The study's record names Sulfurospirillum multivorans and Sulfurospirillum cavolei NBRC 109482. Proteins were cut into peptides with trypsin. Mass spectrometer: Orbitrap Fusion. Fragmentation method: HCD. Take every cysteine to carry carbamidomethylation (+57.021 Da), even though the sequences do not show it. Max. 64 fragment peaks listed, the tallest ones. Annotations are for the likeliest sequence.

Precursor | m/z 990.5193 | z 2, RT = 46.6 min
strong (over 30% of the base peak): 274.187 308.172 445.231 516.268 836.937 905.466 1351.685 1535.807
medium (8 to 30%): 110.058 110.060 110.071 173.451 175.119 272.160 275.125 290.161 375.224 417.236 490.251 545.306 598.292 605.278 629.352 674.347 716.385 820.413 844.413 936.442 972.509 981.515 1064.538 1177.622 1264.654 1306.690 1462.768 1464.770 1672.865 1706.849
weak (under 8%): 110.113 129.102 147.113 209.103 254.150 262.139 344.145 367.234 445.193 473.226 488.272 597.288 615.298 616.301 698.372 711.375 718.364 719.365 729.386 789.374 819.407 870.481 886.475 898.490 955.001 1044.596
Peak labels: y1 +R 175.119, y2 +V 274.187, y5 +VGD 545.306, y6 +E 674.347, y7 +D 789.374, y8 +F 936.442, y9 +K 1064.538, y10 +L 1177.622, y11 +S 1264.654, y12 +S 1351.685, y13 +L 1464.770, y14 +A 1535.807, y15 +H 1672.865, y15++ 836.937, y16++ +H 905.466, y17++ +V 955.001, b3 +AVH 308.172, b4 +H 445.231, b5 +A 516.268, b6 +L 629.352, b7 +S 716.385, b10 +SLK 1044.596, b12 +FD 1306.690, b13++ +E 718.364, b16 +VGD 1706.849, b3-H2O 290.161, b7-H2O 698.372, b9-H2O 898.490, a4 417.236, a5 488.272, precursor-H2O++ 981.515, internal HA 209.103, internal ALS-H2O 254.150, internal ALS 272.160, internal HH 275.125, internal DEV 344.145, imm H 110.071
Top candidate: AVHHALSSLKFDEVGDVR [confident]
Calculated mass: 1979.0225 Da
Cleavages seen: 15 of 17
Protein: Phosphoribosylformylglycinamidine synthase subunit PurS (purS, A0AA86ALY3)
Neutral mass: 1979.024 Da
Order taken from the database: V14-D16